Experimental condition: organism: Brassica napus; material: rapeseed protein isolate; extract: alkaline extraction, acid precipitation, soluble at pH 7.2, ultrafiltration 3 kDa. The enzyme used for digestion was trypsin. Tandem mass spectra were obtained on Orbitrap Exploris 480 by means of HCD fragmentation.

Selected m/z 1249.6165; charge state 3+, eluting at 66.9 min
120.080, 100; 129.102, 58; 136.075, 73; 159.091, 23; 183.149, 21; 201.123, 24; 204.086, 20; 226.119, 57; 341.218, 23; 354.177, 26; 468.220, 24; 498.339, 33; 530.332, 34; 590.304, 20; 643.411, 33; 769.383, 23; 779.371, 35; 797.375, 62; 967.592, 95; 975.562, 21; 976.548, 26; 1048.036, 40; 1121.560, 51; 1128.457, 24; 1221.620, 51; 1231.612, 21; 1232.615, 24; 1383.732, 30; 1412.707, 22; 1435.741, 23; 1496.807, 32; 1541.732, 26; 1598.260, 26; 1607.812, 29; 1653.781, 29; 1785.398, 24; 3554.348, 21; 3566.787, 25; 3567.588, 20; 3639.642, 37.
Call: LAGSNPQGGFGGPQQQQPQQNMLN(-nh3)GFDPQVLAQALK (35%) or anything else (65%)
Fragment assignments: 530.332 (y5), 643.411 (y6), 967.592 (y9), 1383.732 (y13), 1496.807 (y14), 1048.036 (y19(2+)), 129.102 (y1-H2O), 1231.612 (y22-NH3(2+)), 341.218 (int(QVL)), 354.177 (int(PQQ)), 468.220 (int(PQQN)), 120.080 (imm(F))